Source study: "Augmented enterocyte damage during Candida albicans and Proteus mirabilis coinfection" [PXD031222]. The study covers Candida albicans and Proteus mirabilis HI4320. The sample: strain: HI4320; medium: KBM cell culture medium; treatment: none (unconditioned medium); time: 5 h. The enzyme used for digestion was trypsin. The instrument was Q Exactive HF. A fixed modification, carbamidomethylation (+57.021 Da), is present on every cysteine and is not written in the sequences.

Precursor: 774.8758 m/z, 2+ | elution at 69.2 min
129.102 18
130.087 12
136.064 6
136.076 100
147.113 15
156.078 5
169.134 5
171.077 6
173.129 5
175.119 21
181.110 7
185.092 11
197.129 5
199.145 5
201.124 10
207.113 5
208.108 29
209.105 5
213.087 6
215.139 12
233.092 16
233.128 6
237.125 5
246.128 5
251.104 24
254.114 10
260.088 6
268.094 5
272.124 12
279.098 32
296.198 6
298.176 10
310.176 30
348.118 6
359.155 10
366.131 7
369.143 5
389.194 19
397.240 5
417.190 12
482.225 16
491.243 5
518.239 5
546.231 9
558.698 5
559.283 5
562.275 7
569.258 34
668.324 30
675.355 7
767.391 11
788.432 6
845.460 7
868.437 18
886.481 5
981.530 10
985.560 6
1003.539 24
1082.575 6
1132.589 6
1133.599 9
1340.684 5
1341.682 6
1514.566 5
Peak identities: 129.102 = y1-H2O+ | 130.087 = y1-NH3+ | 136.076 = imm Y | 147.113 = y1+ | 173.129 = int. TV-CO | 197.129 = int. TL-H2O | 199.145 = int. VV | 201.124 = int. TV | 215.139 = int. TL | 251.104 = a2+ | 260.088 = int. SGD | 279.098 = b2+ | 310.176 = y2+ | 348.118 = b3-H2O+ | 359.155 = int. VSGD | 366.131 = b3+ | 482.225 = y4+ | 569.258 = y5+ | 668.324 = y6+ | 767.391 = y7+ | 868.437 = y8+ | 981.530 = y9+ | 1082.575 = y10+
Match: YDSTTLTVVSGDYK - 0.99
PTMs: none
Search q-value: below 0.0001
From protein: DNA topoisomerase 1 (topA, B4EW25)
Observed mass: 1547.737 Da
Order not shown by the fragments: Y1-D2, G11-D12